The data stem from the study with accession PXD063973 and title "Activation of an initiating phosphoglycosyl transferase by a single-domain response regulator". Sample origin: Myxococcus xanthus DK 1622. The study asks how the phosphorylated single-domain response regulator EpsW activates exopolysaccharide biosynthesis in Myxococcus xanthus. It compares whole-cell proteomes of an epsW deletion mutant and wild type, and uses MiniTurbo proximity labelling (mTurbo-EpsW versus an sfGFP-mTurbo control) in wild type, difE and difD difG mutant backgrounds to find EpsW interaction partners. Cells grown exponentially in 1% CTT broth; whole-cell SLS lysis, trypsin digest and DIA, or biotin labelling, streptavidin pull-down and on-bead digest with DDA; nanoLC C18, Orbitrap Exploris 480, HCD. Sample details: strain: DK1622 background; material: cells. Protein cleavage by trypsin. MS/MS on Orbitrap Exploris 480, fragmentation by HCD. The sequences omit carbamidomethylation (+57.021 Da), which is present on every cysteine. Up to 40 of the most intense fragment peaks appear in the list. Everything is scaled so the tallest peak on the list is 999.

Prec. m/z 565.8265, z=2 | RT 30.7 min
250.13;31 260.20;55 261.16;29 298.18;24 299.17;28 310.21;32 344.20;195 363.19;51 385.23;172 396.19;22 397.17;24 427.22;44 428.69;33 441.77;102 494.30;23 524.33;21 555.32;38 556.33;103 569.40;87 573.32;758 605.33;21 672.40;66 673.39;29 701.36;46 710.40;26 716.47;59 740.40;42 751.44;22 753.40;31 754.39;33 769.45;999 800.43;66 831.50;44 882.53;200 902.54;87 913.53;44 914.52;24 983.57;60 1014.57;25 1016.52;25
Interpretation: FTLPVPLSEK
How sure: very high, 99%
Other contenders: nothing close
Elemental formula: C54H87N11O15 | Mass error: +0.1 ppm | Backbone bonds with an ion: 6 of 9 | Observed mass: 1129.638 Da | Residues whose order the peaks leave open: P6-L7, S8-K10
Assignments: y3 at 363.19; y5 at 573.32; y6 at 672.40; y7 at 769.45; y7^2 at 385.23; y8 at 882.53; y8^2 at 441.77; y9 at 983.57; y5-H2O at 555.32; y7-H2O at 751.44; b3-H2O at 344.20; PLS internal at 298.18; LPV internal at 310.21; PLSE internal at 427.22; PVPLS internal at 494.30